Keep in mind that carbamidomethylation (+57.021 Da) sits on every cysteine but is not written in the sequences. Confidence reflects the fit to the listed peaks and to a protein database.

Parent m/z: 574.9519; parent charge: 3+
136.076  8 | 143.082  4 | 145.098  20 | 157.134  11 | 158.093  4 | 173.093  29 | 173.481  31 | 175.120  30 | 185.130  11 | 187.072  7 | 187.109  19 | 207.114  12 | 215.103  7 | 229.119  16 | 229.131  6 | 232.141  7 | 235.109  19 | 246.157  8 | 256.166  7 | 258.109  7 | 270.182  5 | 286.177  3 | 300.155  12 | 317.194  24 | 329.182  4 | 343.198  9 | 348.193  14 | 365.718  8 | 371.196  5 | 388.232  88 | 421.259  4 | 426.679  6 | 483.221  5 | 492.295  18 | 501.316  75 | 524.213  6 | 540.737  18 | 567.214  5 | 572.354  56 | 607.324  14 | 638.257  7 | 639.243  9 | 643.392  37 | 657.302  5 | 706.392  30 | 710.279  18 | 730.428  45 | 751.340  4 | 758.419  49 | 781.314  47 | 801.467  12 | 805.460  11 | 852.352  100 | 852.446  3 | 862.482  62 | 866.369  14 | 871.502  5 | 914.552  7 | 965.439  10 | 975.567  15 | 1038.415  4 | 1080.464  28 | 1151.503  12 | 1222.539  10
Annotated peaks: 175.120 y1, 246.157 y2, 317.194 y3, 388.232 y4, 501.316 y5, 572.354 y6, 643.392 y7, 758.419 y8, 871.502 y9, 215.103 b2, 524.213 b5, 639.243 b6, 710.279 b7, 781.314 b8, 852.352 b9, 426.679 b9^2, 965.439 b10, 483.221 b10^2, 1080.464 b11, 540.737 b11^2, 1151.503 b12, 1222.539 b13, 158.093 y1-NH3, 229.131 y2-NH3, 371.196 y8-NH3^2, 187.109 a2, 143.082 internal AA, 157.134 internal AL-CO, 185.130 internal AL, 187.072 internal DA, 229.119 internal LD, 256.166 internal AAL, 258.109 internal DAA, 300.155 internal ALD
ID: DVDGHDAAALDAALAAAR
Confidence in the match: 99%
Modifications: none
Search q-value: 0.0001
From protein: Transketolase (tkt, Q728S3)
Residues: 215-232
Order not fixed by the main ion series: D1-V2, D3-H5

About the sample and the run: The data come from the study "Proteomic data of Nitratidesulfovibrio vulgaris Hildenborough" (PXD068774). The sample comes from Nitratidesulfovibrio vulgaris str. Hildenborough. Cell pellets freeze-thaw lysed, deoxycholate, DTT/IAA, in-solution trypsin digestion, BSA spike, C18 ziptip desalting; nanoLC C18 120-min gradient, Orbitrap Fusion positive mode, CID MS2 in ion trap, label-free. Experimental condition: strain: Hildenborough DSM 644; material: whole cell pellet; treatment: no sulfamethoxazole; dose: 0 µM; medium: hydrogen, acetate, sulfate; time: day 31, late stationary phase; extract: tryptic digest of crude extract. For digestion, trypsin was used. The mass spectrometer used was Orbitrap Fusion, with HCD as the fragmentation method.